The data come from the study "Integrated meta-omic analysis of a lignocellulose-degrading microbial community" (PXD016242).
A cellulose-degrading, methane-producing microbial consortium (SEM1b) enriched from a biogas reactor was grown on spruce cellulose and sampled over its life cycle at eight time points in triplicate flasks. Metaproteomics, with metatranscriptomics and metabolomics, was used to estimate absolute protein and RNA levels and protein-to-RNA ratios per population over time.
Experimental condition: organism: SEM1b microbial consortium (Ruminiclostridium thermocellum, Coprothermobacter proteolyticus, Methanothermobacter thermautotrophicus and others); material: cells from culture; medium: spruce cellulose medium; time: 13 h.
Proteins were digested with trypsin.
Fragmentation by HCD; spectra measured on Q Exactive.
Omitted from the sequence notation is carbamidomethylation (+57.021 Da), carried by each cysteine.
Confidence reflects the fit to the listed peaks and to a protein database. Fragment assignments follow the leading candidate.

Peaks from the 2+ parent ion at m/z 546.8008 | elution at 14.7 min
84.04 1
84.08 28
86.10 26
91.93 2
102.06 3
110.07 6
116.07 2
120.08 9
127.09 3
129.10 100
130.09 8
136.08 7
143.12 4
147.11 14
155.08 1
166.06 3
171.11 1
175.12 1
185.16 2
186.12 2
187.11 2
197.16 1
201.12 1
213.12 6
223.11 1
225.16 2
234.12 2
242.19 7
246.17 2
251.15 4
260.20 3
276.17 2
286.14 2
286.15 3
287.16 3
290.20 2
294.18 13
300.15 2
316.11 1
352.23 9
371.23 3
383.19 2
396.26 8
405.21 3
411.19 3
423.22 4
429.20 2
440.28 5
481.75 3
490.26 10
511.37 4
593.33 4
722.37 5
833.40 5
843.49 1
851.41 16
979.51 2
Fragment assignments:
| m/z | ion |
|---|---|
| 147.11 | y1 +K |
| 294.18 | y2 +F |
| 423.22 | y3 +E |
| 722.37 | y6 +AVE |
| 851.41 | y7 +E |
| 979.51 | y8 +K |
| 490.26 | y8^2+ |
| 242.19 | b2 +IK |
| 371.23 | b3 +E |
| 129.10 | y1-H2O |
| 130.09 | y1-NH3 |
| 276.17 | y2-H2O |
| 405.21 | y3-H2O |
| 833.40 | y7-H2O |
| 481.75 | y8-NH3^2+ |
| 225.16 | b2-NH3 |
| 213.12 | b4-NH3^2+ |
| 300.15 | internal EAV |
| 429.20 | internal EAVE |
| 84.04 | E-H2O immonium |
| 84.08 | K-NH3 immonium |
| 86.10 | L/I immonium |
| 102.06 | E immonium |
| 120.08 | F immonium |
Sequence: IKEAVEEFK
Match probability: 99%
Alternatives: nothing close
Modified residues: none; Molecular formula: C50H81N11O16; Theoretical neutral mass: 1091.5863 Da; Precursor error: +0.7 ppm; Explained intensity: 74%; Backbone bonds with an ion: 6 of 8; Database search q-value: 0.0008; Order not fixed by the main ion series: A4-E6